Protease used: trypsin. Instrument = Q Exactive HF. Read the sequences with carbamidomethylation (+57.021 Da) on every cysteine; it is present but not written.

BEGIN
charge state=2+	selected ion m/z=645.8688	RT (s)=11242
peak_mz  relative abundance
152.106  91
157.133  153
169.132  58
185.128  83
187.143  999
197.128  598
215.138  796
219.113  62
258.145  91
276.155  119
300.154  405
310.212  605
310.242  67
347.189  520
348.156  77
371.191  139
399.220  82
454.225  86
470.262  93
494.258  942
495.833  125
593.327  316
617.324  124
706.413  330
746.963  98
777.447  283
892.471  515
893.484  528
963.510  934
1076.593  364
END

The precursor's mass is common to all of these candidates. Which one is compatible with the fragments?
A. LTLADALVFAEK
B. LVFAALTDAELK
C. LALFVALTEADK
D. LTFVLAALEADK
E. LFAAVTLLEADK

(A)
How many b and y ions match? 10 for A, 0 for B, 1 for C, 2 for D and 0 for E.

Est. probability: 0.99
What each peak is:
| m/z | ion |
|---|---|
| 157.13 | internal LA-CO |
| 185.13 | internal LA |
| 187.14 | a2 |
| 197.13 | b2-H2O |
| 215.14 | b2 |
| 219.11 | internal FA |
| 258.15 | y2-H2O |
| 276.16 | y2 |
| 300.15 | internal LAD |
| 310.21 | b3-H2O |
| 347.19 | y3 |
| 348.16 | internal FAE |
| 371.19 | internal LADA |
| 399.22 | internal DALV |
| 494.26 | y4 |
| 593.33 | y5 |
| 706.41 | y6 |
| 777.45 | y7 |
| 892.47 | y8 |
| 963.51 | y9 |
| 1076.59 | y10 |